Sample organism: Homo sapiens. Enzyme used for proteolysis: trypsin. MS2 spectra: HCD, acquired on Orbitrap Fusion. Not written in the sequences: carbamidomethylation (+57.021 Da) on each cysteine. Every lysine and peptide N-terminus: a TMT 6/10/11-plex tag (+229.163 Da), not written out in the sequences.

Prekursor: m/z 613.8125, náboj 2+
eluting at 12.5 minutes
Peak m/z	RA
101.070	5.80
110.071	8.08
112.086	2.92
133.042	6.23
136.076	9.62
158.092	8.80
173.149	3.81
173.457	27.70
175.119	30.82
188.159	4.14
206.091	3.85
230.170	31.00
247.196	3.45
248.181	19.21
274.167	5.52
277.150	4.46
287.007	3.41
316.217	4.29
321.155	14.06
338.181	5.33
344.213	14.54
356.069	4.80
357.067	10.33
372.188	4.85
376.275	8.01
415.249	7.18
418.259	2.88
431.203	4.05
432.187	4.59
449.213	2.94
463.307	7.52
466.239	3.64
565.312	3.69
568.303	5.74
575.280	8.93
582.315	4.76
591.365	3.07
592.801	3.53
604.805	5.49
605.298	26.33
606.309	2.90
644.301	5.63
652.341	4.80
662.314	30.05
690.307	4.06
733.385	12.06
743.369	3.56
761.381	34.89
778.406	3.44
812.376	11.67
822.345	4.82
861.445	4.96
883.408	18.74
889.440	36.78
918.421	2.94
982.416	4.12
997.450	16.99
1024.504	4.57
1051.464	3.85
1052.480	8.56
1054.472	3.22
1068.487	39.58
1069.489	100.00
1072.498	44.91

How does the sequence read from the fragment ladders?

Precursor (2+) at m/z 613.8125: neutral mass 1225.610 Da.

Series: y; read from: C-terminus; start: water plus a proton (19.018):
y1 175.119: +156.101 = R
y2 338.181: +163.062 = Y
y3 466.239: +128.058 = Q
y4 565.312: +99.073 = V
y5 652.341: +87.029 = S
y6 812.376: +160.035 = C(+57.02)
y7 883.408: +71.032 = A
Gap from the last y ion to MH+: 343.21 = N with the terminal +229.16

b series, N-terminal end first, starting from the mass of a proton (1.007):
b1 344.213: +343.206 = N with the terminal +229.16
b2 415.249: +71.036 = A
b3 575.280: +160.031 = C(+57.02)
b4 662.314: +87.034 = S
b5 761.381: +99.067 = V
b6 889.440: +128.059 = Q
MH+ less water exceeds the last b ion by 319.17, corresponding to a gap that may be R + Y (this step gives no order)

Matched to NACSVQYR, 1225.608 Da calc.

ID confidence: 99%
Peak annotations: 101.070 imm(Q) | 112.086 imm(R-NH3) | 133.042 imm(C(cam)) | 136.076 imm(Y) | 158.092 y1-NH3 | 175.119 y1 | 230.170 whole tag | 316.217 a1 | 321.155 y2-NH3 | 338.181 y2 | 344.213 b1 | 415.249 b2 | 449.213 y3-NH3 | 466.239 y3 | 565.312 y4 | 575.280 b3 | 604.805 parent-H2O 2+ | 605.298 parent-NH3 2+ | 644.301 b4-H2O | 652.341 y5 | 662.314 b4 | 733.385 a5 | 743.369 b5-H2O | 761.381 b5 | 812.376 y6 | 861.445 a6 | 883.408 y7 | 889.440 b6